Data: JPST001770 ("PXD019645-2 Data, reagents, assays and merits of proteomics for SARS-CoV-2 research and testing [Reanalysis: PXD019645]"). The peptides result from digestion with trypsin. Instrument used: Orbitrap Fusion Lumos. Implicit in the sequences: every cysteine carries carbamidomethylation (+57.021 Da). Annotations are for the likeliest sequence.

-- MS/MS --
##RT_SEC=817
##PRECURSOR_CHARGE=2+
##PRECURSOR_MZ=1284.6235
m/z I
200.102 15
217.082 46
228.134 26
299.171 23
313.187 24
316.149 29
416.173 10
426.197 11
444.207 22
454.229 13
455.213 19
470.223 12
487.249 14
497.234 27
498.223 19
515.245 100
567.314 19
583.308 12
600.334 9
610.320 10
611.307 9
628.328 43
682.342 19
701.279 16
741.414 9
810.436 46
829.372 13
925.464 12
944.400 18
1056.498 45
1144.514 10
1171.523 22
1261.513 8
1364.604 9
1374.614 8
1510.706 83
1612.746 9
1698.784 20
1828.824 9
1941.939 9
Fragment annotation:
454.229 → y4+
567.314 → y5+ +L
682.342 → y6+ +D
810.436 → y7+ +K
925.464 → y8+ +D
1056.498 → y9+ +M
1171.523 → y10+ +D
1510.706 → y13+ +PEL
1698.784 → y15+ +ST
217.082 → b2+ +SE
316.149 → b3+ +V
444.207 → b4+ +Q
515.245 → b5+ +A
628.328 → b6+ +I
741.414 → b7+ +I
426.197 → b4-H2O+
497.234 → b5-H2O+
498.223 → b5-NH3+
610.320 → b6-H2O+
611.307 → b6-NH3+
487.249 → a5+
600.334 → a6+
200.102 → internal QA
228.134 → internal VQ
299.171 → internal VQA
313.187 → internal QAI
455.213 → internal PELD
701.279 → internal PELDMD
Interpretation: SEVQAIIESTPELDMDKDLSGYK
Est. probability: 0.99
Could also be: none
Modifications: none | Precursor mass error: +0.5 ppm | Intensity explained: 85%